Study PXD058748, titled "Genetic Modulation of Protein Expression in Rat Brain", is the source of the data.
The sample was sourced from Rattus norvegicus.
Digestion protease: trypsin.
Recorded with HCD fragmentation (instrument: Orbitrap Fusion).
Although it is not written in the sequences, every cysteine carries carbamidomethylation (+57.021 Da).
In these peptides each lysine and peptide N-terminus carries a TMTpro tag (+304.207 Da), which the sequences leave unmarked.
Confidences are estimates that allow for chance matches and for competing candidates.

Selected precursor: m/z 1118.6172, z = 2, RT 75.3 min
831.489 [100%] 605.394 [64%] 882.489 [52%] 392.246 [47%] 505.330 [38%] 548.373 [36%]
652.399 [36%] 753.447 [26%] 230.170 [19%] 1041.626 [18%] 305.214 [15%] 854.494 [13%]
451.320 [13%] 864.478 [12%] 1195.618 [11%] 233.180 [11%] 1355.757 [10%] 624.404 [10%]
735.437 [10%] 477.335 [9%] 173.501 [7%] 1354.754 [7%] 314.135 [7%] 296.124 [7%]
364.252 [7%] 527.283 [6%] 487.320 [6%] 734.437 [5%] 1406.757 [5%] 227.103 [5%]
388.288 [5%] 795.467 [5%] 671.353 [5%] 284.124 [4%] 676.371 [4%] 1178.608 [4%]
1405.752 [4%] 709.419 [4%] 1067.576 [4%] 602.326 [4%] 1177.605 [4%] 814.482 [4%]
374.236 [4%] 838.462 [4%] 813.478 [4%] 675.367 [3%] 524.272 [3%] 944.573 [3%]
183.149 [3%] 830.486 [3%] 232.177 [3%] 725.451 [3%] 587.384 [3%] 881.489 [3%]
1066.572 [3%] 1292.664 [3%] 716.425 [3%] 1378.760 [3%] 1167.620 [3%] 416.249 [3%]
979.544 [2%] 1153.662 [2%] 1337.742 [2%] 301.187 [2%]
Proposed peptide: SLFTEPSEPLPEGPK
Assignment confidence: near certain
Mods: only the fixed ones | Formula: C90[13C]14H164N18[15N]4O31 | Calculated mass: 2235.2284 Da | Precursor mass error: -3.8 ppm | Explained intensity: 85% | Backbone bonds with an ion: 14 of 14 | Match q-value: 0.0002 | Neutral mass: 2235.220 Da | Order taken from the database: none
Assignments: {"227.103": "internal-EP", "284.124": "internal-PEG", "296.124": "internal-EPS-H2O", "305.214": "cleaved tag", "314.135": "internal-EPS", "364.252": "a(1)", "392.246": "b(1)", "451.320": "y(1)", "477.335": "a(2)", "487.320": "b(2)-H2O", "505.330": "b(2)", "524.272": "internal-PSEPL", "548.373": "y(2)", "587.384": "y(3)-H2O", "605.394": "y(3)", "624.404": "a(3)", "652.399": "b(3)", "716.425": "y(4)-H2O", "725.451": "a(4)", "734.437": "y(4)", "735.437": "b(4)-H2O", "753.447": "b(4)", "813.478": "y(5)-H2O", "814.482": "y(5)-H2O isotope", "831.489": "y(5)", "854.494": "a(5)", "864.478": "b(5)-H2O", "882.489": "b(5)", "944.573": "y(6)", "979.544": "b(6)", "1041.626": "y(7)", "1066.572": "b(7)", "1167.620": "a(8)", "1177.605": "b(8)-H2O", "1178.608": "b(8)-H2O isotope", "1195.618": "b(8)", "1292.664": "b(9)", "1354.754": "y(10)", "1355.757": "y(10) isotope", "1405.752": "b(10)", "1406.757": "b(10) isotope"}